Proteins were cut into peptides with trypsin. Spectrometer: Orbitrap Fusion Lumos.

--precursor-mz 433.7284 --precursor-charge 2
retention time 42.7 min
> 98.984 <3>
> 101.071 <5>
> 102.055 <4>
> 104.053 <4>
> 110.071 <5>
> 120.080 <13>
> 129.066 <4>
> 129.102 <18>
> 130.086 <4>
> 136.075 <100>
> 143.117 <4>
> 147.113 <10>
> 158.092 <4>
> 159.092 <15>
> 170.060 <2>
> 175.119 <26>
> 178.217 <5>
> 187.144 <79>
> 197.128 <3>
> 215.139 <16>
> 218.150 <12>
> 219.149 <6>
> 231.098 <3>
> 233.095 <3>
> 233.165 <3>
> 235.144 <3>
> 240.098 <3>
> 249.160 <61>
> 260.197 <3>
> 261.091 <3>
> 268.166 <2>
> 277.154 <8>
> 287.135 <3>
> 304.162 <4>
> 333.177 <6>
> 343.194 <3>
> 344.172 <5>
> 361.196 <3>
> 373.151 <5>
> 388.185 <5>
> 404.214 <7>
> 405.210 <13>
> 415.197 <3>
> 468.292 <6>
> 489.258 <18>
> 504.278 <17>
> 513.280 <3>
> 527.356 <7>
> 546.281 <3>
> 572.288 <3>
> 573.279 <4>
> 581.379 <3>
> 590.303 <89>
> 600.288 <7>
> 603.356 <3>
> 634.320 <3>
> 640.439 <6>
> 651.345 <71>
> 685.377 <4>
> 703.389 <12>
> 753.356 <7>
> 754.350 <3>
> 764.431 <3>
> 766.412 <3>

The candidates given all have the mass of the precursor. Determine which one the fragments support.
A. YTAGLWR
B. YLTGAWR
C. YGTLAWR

B - YLTGAWR. Matching the b and y ions to the spectrum gives 3 for A, 6 for B and 3 for C.

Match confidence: confident
Fragment ions: y_1 at 175.119; y_2 at 361.196; y_4 at 489.258; y_5 at 590.303; y_6 at 703.389; b_2 at 277.154; y_1-17 at 158.092; y_2-17 at 344.172; y_5-18 at 572.288; y_5-17 at 573.279; y_6-18 at 685.377; y_6-18^2 at 343.194; a_2 at 249.160; int(GA-28) at 101.071; int(GA) at 129.066; Y immonium at 136.075; W immonium at 159.092
Further peaks fit a co-eluting peptide: TLFVTER [z=2] - b_2 at 215.139; y_2 at 304.162; y_3 at 405.210; y_4 at 504.278; y_5 at 651.345; y_6 at 764.431